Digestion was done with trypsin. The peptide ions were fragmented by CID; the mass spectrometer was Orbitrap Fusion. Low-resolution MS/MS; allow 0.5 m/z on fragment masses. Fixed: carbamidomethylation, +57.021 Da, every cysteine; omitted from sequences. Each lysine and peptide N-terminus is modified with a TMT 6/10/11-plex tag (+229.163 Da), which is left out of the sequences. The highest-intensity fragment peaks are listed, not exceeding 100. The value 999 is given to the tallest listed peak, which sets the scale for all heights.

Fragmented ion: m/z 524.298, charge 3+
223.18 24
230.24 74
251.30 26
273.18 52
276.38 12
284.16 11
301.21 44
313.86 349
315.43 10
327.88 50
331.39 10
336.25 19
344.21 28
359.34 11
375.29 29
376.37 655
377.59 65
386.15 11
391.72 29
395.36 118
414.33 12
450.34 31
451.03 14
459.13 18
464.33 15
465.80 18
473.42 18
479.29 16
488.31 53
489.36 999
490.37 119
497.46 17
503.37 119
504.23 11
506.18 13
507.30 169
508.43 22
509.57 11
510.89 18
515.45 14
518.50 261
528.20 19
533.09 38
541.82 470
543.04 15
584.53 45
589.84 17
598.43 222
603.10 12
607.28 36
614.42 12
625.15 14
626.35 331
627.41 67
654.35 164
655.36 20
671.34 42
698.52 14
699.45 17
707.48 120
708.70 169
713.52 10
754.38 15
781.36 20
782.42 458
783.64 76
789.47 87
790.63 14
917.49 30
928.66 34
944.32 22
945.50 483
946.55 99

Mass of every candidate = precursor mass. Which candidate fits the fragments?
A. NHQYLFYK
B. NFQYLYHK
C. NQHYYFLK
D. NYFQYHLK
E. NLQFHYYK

The peptide is NYFQYHLK (D). Matched b and y ion counts: 4 for A, 7 for B, 6 for C, 17 for D and 4 for E.

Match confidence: very high
Matched peaks: y(3)++ (313.86), b(1) (344.21), y(1) (376.37), b(4)++ (391.72), y(4)++ (395.36), y(2) (489.36), y(2) isotope (490.37), b(2) (507.30), b(2) isotope (508.43), prec-H2O+++ (518.50), b(6)++ (541.82), b(7)++ (598.43), y(3) or a(3) (626.35), b(3) (654.35), b(3) isotope (655.36), b(4) (782.42), y(4) (789.47), y(4) isotope (790.63), y(5) (917.49), b(5) (945.50), b(5) isotope (946.55)